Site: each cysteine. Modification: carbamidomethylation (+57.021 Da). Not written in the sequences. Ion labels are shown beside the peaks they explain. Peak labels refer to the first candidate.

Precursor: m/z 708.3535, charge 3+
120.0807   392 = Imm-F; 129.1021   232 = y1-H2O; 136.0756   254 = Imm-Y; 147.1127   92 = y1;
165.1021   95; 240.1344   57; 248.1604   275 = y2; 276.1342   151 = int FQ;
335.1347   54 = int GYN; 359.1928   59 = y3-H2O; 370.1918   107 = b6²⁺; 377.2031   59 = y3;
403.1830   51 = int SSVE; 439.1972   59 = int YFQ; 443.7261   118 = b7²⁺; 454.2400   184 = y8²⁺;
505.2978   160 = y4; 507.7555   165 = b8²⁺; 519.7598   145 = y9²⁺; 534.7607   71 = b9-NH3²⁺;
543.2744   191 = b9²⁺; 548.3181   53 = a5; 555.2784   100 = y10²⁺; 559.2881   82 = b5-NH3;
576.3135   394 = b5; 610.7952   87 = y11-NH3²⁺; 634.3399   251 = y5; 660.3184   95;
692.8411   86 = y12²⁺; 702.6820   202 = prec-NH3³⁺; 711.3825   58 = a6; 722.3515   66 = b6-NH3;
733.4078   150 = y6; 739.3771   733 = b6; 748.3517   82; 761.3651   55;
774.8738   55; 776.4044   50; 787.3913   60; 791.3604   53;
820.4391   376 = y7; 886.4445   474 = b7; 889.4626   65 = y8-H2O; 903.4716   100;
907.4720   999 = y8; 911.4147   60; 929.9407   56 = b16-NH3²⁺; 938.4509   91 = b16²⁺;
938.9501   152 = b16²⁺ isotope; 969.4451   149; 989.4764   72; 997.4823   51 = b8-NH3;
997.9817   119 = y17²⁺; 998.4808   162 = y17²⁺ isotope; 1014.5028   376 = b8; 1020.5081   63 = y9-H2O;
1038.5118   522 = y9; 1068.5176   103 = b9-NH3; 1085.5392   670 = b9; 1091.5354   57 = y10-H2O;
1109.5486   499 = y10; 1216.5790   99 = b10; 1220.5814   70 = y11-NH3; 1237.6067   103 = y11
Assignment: KGYNIYFQAMSSVEKETK
Match probability: 0.99
Lower-ranked matches: none found
Modifications: none; Molecular formula: C95H147N23O30S; Calculated mass: 2122.0405 Da; Explained intensity: 91%; Backbone bonds with an ion: 14 of 17; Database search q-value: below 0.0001; Organism: Homo sapiens; Observed mass: 2122.039 Da

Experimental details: Sample from Homo sapiens. Experimental condition: strain: U2OS; material: cells; genotype: overexpression of TMEM55B-GFP; extract: GFP immunoprecipitation, gel bands. Enzyme: trypsin. Measured on Orbitrap Fusion Lumos (HCD).